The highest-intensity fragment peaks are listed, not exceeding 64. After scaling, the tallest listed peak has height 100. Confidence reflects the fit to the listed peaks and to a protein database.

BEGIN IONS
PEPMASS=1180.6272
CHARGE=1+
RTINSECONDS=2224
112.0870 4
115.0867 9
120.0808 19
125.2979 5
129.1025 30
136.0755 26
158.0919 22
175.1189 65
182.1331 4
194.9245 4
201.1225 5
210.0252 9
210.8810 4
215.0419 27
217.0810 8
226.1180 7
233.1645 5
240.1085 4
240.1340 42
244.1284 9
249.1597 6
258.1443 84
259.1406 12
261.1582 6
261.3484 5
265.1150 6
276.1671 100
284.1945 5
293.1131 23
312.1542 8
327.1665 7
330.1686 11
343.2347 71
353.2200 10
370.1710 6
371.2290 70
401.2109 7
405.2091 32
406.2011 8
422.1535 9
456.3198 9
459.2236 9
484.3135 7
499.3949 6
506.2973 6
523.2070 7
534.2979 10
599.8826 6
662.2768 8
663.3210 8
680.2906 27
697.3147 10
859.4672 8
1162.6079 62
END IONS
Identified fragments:
y1 +R 175.1189
y2 +T 276.1671
y3 +E 405.2091
y5 +YE 697.3147
b2 +IS 201.1225
b3 +G 258.1443
b4 +L 371.2290
b5 +I 484.3135
y5-NH3 680.2906
a4 343.2347
a5 456.3198
precursor-H2O 1162.6079
int. GLI 284.1945
int. YE 293.1131
int. YEE 422.1535
int. YEET 523.2070
imm R-NH3 112.0870
imm Y 136.0755
Candidate: ISGLIYEETR, 0.90
PTMs: none; Error: +5.4 ppm; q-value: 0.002; Precursor neutral mass: 1179.620 Da; Stretches of unproven order: I1-S2, Y6-E7

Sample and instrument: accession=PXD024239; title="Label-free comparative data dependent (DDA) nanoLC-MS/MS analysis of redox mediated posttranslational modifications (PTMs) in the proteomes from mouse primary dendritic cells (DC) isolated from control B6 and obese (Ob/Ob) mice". Sample species: Mus musculus. Protease used: trypsin. Data were collected on Q Exactive HF.